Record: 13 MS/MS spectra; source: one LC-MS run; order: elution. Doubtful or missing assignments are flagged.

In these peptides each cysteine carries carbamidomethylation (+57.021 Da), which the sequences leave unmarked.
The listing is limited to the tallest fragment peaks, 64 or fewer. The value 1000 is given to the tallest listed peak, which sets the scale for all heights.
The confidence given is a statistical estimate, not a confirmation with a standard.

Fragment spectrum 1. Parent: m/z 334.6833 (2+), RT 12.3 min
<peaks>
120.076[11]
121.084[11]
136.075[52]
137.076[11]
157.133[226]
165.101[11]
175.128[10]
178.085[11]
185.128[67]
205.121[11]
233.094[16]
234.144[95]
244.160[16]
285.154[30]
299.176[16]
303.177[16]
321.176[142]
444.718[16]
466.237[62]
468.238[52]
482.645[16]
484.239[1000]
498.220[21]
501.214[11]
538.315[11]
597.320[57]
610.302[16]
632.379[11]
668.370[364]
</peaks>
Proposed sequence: ALPPSPS, probability 0.60
Fragment assignments:
m/z 157.133: a2
m/z 185.128: b2
m/z 466.237: y5-H2O
m/z 484.239: y5
m/z 597.320: y6

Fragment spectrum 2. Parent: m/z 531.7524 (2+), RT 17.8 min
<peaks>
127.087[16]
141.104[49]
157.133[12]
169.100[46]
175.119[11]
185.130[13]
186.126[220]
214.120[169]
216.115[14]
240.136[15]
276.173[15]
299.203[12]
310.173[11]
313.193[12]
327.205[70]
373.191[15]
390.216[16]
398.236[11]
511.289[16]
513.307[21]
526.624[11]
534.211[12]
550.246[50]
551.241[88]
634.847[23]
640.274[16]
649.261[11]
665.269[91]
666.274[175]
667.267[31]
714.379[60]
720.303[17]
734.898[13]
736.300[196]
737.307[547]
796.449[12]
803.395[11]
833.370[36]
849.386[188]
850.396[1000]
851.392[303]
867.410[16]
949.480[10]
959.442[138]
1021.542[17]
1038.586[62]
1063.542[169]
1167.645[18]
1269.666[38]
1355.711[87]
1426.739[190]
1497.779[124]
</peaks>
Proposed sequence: NVLADCNTR, probability 0.99
Fragment assignments:
m/z 175.119: y1
m/z 186.126: a2
m/z 214.120: b2
m/z 299.203: a3
m/z 310.173: b3-NH3
m/z 327.205: b3
m/z 390.216: y3
m/z 398.236: b4
m/z 550.246: y4
m/z 665.269: y5
m/z 736.300: y6
m/z 849.386: y7

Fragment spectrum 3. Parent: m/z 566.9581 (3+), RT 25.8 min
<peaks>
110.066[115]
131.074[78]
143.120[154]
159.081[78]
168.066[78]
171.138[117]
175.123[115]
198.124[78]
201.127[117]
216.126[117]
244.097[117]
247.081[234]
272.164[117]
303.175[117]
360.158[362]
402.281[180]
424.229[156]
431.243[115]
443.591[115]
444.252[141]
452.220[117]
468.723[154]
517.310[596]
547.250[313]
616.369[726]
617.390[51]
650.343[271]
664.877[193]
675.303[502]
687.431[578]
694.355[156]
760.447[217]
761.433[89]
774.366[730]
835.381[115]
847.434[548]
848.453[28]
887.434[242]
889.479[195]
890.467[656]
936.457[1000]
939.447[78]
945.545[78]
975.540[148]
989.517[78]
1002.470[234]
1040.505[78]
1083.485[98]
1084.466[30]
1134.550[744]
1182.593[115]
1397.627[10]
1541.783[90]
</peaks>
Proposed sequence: SALEHSVQCAVDVKR, probability 0.90
Fragment assignments:
m/z 272.164: b3
m/z 402.281: y3
m/z 424.229: y7²⁺
m/z 452.220: internal-HSVQ
m/z 517.310: y4
m/z 616.369: y5
m/z 835.381: b8-NH3
m/z 847.434: y7
m/z 1083.485: b10

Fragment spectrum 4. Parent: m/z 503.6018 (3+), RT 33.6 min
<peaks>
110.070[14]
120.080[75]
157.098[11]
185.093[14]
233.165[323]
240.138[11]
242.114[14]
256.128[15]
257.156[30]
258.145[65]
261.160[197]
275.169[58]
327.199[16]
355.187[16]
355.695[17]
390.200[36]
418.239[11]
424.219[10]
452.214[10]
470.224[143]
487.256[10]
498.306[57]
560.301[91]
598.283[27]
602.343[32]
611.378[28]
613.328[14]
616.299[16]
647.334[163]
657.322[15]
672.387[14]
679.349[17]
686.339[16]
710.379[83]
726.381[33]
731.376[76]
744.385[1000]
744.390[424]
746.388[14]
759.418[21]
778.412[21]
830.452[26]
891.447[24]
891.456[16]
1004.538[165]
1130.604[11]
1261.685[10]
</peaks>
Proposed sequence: VLQEDTLPDLHTK, probability 0.90
Fragment assignments:
m/z 110.070: imm H
m/z 355.695: y6²⁺
m/z 390.200: y10³⁺
m/z 498.306: y4
m/z 613.328: y5
m/z 686.339: b6
m/z 710.379: y6

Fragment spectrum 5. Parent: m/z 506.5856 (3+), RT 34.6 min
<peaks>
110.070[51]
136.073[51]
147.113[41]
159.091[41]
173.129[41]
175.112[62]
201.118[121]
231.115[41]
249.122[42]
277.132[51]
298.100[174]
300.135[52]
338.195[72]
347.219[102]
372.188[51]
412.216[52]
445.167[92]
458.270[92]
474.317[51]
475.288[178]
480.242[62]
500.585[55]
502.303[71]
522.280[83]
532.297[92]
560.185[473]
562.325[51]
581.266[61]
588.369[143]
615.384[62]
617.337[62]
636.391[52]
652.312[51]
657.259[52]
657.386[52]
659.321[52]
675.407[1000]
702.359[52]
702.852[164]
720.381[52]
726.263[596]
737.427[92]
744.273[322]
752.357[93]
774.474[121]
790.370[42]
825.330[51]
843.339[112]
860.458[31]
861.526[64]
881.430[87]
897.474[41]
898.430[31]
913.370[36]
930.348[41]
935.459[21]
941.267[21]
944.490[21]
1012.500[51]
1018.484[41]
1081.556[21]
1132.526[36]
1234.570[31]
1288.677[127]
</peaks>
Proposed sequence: [Gln->pyro-Glu]-QSQGESGSVSVDVKK, probability 0.90
Fragment assignments:
m/z 147.113: y1
m/z 500.585: p-H2O³⁺
m/z 588.369: y5
m/z 657.259: b7
m/z 657.386: y6-H2O
m/z 675.407: y6
m/z 726.263: b8-H2O
m/z 744.273: b8
m/z 774.474: y7
m/z 825.330: b9-H2O
m/z 843.339: b9
m/z 913.370: b10-NH3

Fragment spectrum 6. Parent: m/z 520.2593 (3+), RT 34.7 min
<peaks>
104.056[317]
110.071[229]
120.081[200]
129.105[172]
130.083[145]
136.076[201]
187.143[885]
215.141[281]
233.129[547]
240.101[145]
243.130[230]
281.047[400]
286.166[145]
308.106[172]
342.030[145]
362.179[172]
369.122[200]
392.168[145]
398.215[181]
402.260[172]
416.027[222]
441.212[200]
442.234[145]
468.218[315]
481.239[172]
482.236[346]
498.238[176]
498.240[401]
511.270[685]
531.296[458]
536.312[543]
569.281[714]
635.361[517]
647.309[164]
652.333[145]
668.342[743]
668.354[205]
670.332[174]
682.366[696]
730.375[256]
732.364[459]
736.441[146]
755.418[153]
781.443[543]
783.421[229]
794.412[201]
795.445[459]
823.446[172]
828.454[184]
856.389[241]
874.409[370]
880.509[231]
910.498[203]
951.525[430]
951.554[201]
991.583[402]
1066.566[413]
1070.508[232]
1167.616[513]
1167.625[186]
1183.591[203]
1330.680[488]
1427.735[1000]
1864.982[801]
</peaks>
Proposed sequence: MPYSDAVIHEIQR, probability 0.90
Fragment assignments:
m/z 110.071: imm H
m/z 136.076: imm Y
m/z 392.168: b3
m/z 682.366: y5
m/z 795.445: y6
m/z 1167.616: y10
m/z 1330.680: y11
m/z 1427.735: y12

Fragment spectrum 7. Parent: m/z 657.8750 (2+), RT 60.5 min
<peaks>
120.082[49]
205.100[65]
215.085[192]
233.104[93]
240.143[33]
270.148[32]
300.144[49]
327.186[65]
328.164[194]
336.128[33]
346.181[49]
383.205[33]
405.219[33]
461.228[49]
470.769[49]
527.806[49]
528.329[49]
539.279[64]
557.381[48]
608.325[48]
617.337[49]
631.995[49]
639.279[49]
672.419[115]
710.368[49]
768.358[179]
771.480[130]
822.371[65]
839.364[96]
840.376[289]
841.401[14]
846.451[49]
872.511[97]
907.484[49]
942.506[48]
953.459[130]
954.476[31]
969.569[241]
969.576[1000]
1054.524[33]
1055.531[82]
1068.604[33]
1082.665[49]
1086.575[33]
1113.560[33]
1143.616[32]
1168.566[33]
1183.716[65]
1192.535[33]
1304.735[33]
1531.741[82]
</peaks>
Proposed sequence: MTIPTVDVILGR, probability 0.99
Fragment assignments:
m/z 205.100: a2
m/z 215.085: b2-H2O
m/z 346.181: b3
m/z 557.381: y5
m/z 672.419: y6
m/z 771.480: y7
m/z 969.576: y9
m/z 1082.665: y10
m/z 1183.716: y11

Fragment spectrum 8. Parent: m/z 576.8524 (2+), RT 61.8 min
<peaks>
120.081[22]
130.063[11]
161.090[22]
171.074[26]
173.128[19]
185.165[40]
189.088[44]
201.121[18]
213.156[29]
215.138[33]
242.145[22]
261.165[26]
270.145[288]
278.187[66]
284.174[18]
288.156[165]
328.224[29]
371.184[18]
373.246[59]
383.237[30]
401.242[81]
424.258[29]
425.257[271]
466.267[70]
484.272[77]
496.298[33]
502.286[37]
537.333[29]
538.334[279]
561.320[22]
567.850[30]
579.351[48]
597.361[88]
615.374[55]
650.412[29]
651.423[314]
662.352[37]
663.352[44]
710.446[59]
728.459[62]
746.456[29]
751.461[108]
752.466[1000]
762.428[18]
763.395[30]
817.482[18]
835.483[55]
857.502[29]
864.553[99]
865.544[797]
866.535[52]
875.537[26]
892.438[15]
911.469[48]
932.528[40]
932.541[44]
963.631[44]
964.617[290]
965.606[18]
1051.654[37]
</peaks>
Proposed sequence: TLSVLLLEHK, probability 0.75
Fragment assignments:
m/z 215.138: b2
m/z 284.174: y2
m/z 373.246: a4
m/z 401.242: b4
m/z 567.850: p-H2O²⁺
m/z 752.466: y6
m/z 1051.654: y9

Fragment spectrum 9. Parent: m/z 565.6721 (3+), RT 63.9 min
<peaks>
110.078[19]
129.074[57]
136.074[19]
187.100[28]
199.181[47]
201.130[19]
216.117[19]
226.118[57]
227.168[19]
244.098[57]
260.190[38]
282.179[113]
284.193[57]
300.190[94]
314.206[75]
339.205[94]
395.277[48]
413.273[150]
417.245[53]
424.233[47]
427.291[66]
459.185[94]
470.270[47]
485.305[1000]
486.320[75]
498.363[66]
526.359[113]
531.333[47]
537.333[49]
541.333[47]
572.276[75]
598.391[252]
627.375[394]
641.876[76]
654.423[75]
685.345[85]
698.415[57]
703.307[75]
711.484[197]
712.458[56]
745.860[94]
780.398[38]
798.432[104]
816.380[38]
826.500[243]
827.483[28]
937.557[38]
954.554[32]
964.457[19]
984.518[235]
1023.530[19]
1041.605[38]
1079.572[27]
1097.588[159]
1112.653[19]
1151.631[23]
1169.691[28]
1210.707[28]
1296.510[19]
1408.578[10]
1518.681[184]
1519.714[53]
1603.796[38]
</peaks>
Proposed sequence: VSILIGASQDLIPQLK, probability 0.99
Fragment assignments:
m/z 226.118: internal-PQ
m/z 282.179: b3-H2O
m/z 300.190: b3
m/z 314.206: internal-SIL
m/z 339.205: internal-IPQ
m/z 413.273: b4
m/z 427.291: internal-SILI
m/z 485.305: y4
m/z 498.363: a5
m/z 526.359: b5
m/z 598.391: y5
m/z 641.876: y12²⁺
m/z 654.423: b7
m/z 698.415: y13²⁺
m/z 711.484: y6
m/z 826.500: y7
m/z 954.554: y8
m/z 984.518: b10
m/z 1041.605: y9
m/z 1112.653: y10
m/z 1151.631: y11-H2O
m/z 1210.707: b12

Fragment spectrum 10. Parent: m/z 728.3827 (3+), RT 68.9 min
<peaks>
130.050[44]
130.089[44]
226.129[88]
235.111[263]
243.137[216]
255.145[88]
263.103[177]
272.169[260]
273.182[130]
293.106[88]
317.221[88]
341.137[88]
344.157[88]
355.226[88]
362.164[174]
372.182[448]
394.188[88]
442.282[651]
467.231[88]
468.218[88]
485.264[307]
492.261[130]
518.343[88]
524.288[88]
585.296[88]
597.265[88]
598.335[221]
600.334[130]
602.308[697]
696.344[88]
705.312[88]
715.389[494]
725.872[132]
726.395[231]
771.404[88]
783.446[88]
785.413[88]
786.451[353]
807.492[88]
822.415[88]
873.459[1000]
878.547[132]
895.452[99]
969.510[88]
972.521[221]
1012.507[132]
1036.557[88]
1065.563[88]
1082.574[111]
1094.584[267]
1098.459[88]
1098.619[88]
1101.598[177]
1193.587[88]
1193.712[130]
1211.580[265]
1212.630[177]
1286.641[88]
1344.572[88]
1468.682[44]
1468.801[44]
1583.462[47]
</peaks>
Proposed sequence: LEEIIQLGDAEVSALCGLPR, probability 0.99
Fragment assignments:
m/z 243.137: b2
m/z 255.145: y2-NH3
m/z 272.169: y2
m/z 372.182: b3
m/z 442.282: y4
m/z 485.264: b4
m/z 598.335: b5
m/z 602.308: y5
m/z 715.389: y6
m/z 726.395: b6
m/z 873.459: y8
m/z 972.521: y9
m/z 1065.563: b10-NH3
m/z 1082.574: b10
m/z 1193.587: b11-H2O

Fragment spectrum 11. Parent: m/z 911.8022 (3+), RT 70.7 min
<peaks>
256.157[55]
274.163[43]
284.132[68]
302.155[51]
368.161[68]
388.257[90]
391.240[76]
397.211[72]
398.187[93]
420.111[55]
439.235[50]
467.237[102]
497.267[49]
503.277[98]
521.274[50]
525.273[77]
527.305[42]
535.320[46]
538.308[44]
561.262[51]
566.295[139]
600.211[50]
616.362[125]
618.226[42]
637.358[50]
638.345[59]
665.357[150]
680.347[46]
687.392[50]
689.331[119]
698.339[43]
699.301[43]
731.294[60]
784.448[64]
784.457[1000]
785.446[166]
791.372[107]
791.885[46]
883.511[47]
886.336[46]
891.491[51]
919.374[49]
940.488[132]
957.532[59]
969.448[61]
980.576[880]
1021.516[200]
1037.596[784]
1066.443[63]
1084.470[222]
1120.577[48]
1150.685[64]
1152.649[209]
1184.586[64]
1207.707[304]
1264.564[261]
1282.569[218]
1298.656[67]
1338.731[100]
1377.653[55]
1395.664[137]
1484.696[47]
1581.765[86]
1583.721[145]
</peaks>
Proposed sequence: KEPVGVCGIVIPWNYPLMM[Oxidation]LSWK, probability 0.80 or KEPVGVCGIVIPWNYPLM[Oxidation]MLSWK, probability 0.10
Positional isomers that this scan does not fully resolve.
Fragment assignments under the best match:
m/z 680.347: y5
m/z 791.372: y12²⁺
m/z 940.488: b9
m/z 1021.516: y8
m/z 1120.577: y9-CH4SO
m/z 1152.649: b11
m/z 1184.586: y9
m/z 1484.696: y11
m/z 1581.765: y12

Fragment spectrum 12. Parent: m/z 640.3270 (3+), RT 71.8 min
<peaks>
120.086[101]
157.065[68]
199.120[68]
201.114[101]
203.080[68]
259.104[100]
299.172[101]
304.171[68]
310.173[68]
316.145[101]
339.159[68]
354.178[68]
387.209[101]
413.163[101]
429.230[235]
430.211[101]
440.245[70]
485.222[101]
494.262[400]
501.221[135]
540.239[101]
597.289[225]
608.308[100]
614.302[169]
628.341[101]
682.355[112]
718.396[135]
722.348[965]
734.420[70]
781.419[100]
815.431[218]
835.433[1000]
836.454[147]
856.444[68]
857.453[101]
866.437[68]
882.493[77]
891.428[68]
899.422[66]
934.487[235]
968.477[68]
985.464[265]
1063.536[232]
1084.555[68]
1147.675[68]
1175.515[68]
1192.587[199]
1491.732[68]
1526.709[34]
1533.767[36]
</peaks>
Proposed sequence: SDLLNALEEVINNPSYK, probability 0.99
Fragment assignments:
m/z 299.172: internal-LNA
m/z 310.173: y2
m/z 316.145: b3
m/z 429.230: b4
m/z 494.262: y4
m/z 597.289: b6-NH3
m/z 608.308: y5
m/z 614.302: b6
m/z 722.348: y6
m/z 835.433: y7
m/z 856.444: b8
m/z 934.487: y8
m/z 985.464: b9
m/z 1063.536: y9
m/z 1084.555: b10
m/z 1192.587: y10

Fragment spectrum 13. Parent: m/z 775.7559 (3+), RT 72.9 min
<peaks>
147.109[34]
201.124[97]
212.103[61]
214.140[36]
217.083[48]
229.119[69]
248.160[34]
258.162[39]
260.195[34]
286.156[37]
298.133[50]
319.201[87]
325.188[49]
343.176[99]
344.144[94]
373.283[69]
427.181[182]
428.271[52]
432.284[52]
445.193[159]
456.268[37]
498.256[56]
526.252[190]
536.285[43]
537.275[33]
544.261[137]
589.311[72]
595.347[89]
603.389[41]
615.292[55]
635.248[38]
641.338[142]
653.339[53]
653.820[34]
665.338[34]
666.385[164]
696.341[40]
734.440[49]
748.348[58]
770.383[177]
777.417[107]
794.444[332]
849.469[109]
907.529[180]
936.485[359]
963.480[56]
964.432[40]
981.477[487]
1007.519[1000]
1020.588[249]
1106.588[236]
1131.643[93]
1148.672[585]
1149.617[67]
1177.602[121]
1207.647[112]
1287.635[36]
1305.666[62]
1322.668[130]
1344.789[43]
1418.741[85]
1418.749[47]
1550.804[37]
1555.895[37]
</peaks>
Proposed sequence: VWGIGQEPNPVQLLQAYIATK, probability 0.99
Fragment assignments:
m/z 212.103: internal-PN
m/z 248.160: y2
m/z 258.162: a2
m/z 286.156: b2
m/z 319.201: y3
m/z 325.188: internal-PVQ
m/z 343.176: b3
m/z 432.284: y4
m/z 456.268: b4
m/z 536.285: internal-PNPVQ
m/z 595.347: y5
m/z 641.338: b6
m/z 666.385: y6
m/z 770.383: b7
m/z 777.417: y7-NH3
m/z 794.444: y7
m/z 907.529: y8
m/z 963.480: b9-H2O
m/z 981.477: b9
m/z 1131.643: y10-NH3
m/z 1148.672: y10
m/z 1177.602: b11
m/z 1287.635: b12-H2O
m/z 1305.666: b12
m/z 1344.789: y12
m/z 1418.741: b13
m/z 1555.895: y14

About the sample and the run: Protease used: trypsin.